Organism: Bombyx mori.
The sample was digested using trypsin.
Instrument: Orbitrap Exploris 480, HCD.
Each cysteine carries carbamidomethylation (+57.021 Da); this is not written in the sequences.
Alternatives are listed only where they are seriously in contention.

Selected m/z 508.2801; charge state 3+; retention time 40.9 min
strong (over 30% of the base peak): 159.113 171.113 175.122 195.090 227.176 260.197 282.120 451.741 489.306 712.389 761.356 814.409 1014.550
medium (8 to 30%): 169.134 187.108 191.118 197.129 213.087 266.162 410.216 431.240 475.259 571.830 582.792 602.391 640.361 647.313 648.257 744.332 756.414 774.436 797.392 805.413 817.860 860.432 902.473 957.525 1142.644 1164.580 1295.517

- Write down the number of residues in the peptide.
  15 residues long.

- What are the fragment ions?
  260.197 y(2) +IK | 489.306 y(5) +SAA | 602.391 y(6) +L | 957.525 y(9) +PEE | 1014.550 y(10) +G | 1142.644 y(11) +K | 571.830 y(11)(2+) | 640.361 y(12)(2+) +H | 712.389 y(14)(2+) +SG | 475.259 y(14)(3+) | 187.108 b(2) +VS | 159.113 a(2) | 282.120 int. SGH | 410.216 int. SGHK

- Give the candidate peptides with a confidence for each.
  VSGHKGPEELSAAIK
Conf.: near certain